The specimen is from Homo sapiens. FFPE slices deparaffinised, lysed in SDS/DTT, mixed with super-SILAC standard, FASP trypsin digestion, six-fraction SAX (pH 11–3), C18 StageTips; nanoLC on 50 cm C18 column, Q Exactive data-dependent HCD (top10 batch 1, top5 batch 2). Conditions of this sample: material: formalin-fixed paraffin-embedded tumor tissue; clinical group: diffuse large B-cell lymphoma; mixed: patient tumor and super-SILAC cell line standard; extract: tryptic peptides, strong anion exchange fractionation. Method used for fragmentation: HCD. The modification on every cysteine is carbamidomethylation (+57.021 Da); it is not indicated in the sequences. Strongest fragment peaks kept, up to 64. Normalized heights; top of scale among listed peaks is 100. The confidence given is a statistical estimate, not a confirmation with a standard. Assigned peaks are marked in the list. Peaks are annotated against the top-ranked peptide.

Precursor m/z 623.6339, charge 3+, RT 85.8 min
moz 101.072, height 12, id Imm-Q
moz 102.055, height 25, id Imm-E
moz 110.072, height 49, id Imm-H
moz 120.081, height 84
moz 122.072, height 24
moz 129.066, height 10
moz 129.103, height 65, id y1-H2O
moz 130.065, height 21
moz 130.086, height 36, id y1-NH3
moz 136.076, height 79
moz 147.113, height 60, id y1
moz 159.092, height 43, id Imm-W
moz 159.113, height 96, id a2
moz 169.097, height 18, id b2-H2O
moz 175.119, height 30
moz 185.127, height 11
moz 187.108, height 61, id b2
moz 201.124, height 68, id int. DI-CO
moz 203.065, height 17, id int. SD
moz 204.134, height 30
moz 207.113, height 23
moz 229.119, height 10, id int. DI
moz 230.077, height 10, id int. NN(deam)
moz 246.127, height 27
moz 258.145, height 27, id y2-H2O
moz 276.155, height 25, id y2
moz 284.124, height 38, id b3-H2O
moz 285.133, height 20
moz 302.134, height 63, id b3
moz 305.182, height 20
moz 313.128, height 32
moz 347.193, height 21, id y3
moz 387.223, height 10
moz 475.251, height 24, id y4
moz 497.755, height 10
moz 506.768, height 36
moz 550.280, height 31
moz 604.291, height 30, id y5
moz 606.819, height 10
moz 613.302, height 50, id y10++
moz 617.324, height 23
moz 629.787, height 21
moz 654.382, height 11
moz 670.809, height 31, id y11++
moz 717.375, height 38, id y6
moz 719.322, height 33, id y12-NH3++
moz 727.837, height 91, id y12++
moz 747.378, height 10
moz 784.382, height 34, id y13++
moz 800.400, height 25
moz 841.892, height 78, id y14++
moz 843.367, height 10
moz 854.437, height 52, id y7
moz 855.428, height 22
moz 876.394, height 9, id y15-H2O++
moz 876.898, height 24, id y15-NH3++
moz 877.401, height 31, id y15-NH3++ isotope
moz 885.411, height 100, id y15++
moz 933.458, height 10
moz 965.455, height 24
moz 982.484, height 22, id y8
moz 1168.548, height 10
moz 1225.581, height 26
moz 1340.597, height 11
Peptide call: VSDINN(deam)GWQHLEQAEK
Estimated confidence: probable
Mods: deamidation on N6
Elemental formula: C80H121N23O29
Precursor mass error: +5.2 ppm
Matched intensity: 66%
Protein: Alpha-actinin-4 (ACTN4, O43707)
Location: 380-395
Organism: Homo sapiens
Measured neutral mass: 1867.880 Da
Order taken from the database: G7-W8